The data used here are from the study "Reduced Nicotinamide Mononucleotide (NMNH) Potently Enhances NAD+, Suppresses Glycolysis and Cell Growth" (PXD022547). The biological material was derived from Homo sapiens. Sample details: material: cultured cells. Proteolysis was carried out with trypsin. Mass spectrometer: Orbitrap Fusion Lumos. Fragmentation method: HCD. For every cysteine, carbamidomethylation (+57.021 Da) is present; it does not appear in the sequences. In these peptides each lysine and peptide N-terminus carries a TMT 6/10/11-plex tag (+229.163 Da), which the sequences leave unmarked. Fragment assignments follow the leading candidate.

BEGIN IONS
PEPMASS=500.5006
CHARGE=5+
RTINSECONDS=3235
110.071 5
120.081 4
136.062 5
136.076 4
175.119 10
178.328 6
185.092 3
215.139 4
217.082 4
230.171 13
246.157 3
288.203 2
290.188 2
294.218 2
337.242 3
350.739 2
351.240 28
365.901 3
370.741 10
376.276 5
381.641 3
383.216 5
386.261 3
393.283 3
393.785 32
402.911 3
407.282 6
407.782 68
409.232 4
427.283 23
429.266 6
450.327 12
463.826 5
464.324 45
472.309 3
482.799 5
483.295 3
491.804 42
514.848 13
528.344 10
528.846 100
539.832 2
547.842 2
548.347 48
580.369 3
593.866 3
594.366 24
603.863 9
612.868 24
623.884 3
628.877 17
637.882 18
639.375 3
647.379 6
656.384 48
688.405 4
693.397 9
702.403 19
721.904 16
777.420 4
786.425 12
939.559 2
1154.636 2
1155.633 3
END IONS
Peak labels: 110.071: imm. H, 175.119: y1, 217.082: int. SE, 230.171: intact tag, 246.157: y2, 294.218: b1++, 351.240: b2++, 365.901: y7+++, 370.741: y4++, 383.216: y3, 407.782: b3++, 427.283: y5++, 464.324: b4++, 482.799: y6-H2O++, 483.295: y6-NH3++, 491.804: y6++, 528.846: b5++, 539.832: y7-NH3++, 548.347: y7++, 594.366: b6++, 603.863: y8-H2O++, 612.868: y8++, 628.877: b7-H2O++, 637.882: b7++, 647.379: y9-H2O++, 656.384: y9++, 693.397: b8-H2O++, 702.403: b8++, 721.904: y10++, 777.420: y11-H2O++, 786.425: y11++
Rank 1: KNLIEMSELEIKHAR
Chance of being right: 0.99
PTMs: only the fixed ones; Mass error: +0.3 ppm; Explained intensity: 78%; Backbone bonds with an ion: 14 of 14; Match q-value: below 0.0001; Protein match: Sorting nexin-5 (SNX5, Q9Y5X3); Protein's organism: Homo sapiens; Residues whose order the peaks leave open: none